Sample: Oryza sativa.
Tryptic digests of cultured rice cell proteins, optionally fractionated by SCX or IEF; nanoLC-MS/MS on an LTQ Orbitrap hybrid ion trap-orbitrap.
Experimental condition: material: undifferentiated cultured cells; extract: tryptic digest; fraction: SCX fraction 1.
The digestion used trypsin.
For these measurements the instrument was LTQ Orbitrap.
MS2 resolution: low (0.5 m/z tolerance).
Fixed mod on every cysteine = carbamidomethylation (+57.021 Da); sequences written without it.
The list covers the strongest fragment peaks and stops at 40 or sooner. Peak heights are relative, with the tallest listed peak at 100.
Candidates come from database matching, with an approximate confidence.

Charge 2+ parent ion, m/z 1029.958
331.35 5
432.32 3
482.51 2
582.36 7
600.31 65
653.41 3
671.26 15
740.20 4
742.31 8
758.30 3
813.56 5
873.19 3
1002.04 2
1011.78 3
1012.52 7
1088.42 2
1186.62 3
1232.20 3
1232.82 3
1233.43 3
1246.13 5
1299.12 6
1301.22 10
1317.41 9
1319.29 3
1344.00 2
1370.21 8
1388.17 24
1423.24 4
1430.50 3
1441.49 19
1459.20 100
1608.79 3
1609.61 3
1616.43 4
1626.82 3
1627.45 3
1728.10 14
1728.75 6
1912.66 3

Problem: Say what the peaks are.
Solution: 432.32: y4, 600.31: y6 +PA, 671.26: y7 +A, 742.31: y8 +A, 813.56: y9 +A, 1186.62: y12 +EDE, 1301.22: y13 +D, 1430.50: y14 +E, 1616.43: y16 +DA, 758.30: b9, 873.19: b10 +D, 1246.13: b13 +EDE, 1317.41: b14 +A, 1388.17: b15 +A, 1459.20: b16 +A, 1627.45: b18 +PA, 1728.75: b19 +T, 1912.66: b21 +PS, 582.36: y6-H2O, 653.41: y7-H2O, 740.20: b9-H2O, 1370.21: b15-H2O, 1441.49: b16-H2O

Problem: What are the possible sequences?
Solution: ASAAAADAEDEDEAAAPATPSK
Confidence: 0.99
Could also be: n/a

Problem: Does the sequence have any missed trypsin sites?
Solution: No site was missed.